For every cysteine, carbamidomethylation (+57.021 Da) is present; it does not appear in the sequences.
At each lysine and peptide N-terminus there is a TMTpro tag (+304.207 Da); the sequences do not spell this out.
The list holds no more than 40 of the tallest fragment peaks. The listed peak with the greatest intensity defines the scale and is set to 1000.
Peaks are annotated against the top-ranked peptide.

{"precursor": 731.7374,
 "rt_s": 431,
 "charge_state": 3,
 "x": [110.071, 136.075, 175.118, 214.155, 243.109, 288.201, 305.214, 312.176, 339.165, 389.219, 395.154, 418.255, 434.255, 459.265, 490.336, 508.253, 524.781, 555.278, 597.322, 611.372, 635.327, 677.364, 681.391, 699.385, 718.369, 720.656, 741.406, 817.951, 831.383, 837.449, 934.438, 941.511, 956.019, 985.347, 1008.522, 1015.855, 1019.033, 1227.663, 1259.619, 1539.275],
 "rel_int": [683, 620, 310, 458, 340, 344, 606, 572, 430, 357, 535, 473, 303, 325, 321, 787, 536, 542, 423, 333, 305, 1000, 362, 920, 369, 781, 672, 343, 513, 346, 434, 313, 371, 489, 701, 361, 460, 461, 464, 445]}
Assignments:
175.118,y(1) +R
312.176,y(2) +H
524.781,b(6)++
699.385,b(9)++ +VIH
941.511,b(13)++
110.071,imm. H
305.214,whole tag
Proposed sequence: TRDELEVIHLIEEHR (strong)
Mods: only the fixed ones
Molecular formula: C89[13C]7H158N26[15N]2O30
Calculated monoisotopic mass: 2192.1874 Da
Share of listed intensity explained: 20%
Cleavages seen: 4 of 14
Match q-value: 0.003
Protein match: RNA-binding protein RO60 (RO60, P10155)
Protein positions: 238-252
Organism: Homo sapiens
Precursor neutral mass: 2192.190 Da
Residues whose order the peaks leave open: T1-E6, V7-H9, L10-E13

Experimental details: Material from Homo sapiens was analysed. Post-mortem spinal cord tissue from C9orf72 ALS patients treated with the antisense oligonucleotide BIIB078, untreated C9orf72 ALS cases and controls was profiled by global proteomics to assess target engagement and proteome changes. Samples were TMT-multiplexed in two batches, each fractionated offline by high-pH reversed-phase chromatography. Conditions of this sample: run type: fraction series; material: spinal cord tissue; extract: high-pH reversed-phase peptide fraction; fraction: 56. Enzyme: trypsin. Tandem mass spectra were obtained on Orbitrap Astral by means of HCD fragmentation.